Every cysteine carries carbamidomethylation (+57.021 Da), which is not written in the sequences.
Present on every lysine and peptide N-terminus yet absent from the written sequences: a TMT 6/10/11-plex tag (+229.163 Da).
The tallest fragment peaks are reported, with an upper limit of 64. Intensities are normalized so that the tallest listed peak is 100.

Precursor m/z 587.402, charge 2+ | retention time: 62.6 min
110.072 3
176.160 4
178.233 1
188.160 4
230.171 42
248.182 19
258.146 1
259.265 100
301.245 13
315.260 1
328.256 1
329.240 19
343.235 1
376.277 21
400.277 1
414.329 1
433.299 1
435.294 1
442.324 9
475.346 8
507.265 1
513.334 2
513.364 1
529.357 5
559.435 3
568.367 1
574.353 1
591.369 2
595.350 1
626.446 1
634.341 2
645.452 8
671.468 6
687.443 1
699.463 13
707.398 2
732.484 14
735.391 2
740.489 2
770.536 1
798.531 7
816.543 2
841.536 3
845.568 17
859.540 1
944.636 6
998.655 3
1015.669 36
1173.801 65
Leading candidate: VLSGLVK
Confidence: very likely
Chemical formula: C49[13C]8H102N10[15N]2O13
Calculated mass: 1172.7898 Da
Explained intensity: 55%
Backbone bonds with an ion: 5 of 6
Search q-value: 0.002
Precursor neutral mass: 1172.789 Da
Order not fixed by the main ion series: G4-L5
What each peak is: 230.17 whole tag | 258.15 int. LSG | 301.25 a1 | 329.24 b1 | 376.28 y1 | 414.33 a2 | 442.32 b2 | 475.35 y2 | 529.36 b3 | 568.37 b4-H2O | 645.45 y4 | 671.47 a5 | 699.46 b5 | 732.48 y5 | 770.54 a6 | 798.53 b6 | 845.57 y6 | 1173.80 parent

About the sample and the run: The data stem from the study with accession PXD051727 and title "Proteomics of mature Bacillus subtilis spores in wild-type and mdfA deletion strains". Source species: Bacillus subtilis PY79. Spores lysed in 8 M urea, reduced with TCEP, alkylated with chloroacetamide, digested with LysC and trypsin, C18 desalted, TMT10plex labelled, high-pH reversed-phase fractionated into 8 fractions; nano-UPLC C18 with Orbitrap Fusion Lumos HCD data-dependent acquisition. Sample conditions: strain: PY79; material: mature spores; extract: high pH reversed-phase peptide fraction; fraction: 8. Digestion was done with trypsin.